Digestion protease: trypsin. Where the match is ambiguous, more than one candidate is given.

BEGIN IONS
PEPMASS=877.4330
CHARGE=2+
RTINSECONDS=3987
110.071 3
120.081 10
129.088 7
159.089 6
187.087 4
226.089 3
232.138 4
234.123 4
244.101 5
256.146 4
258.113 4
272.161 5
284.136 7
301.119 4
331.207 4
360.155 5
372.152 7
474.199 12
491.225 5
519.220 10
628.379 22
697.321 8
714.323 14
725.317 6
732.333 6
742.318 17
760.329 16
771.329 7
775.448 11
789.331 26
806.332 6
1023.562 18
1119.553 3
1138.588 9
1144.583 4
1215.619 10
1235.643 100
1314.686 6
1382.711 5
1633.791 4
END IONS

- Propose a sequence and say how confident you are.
  AGENFPDFTFPSIVGR 99%

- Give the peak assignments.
  120.081,immonium F
232.138,y2
331.207,y3
360.155,int(FPD)
372.152,b4
474.199,int(NFPD)
491.225,a5
519.220,b5
628.379,y6
775.448,y7
1023.562,y9
1138.588,y10
1235.643,y11
1382.711,y12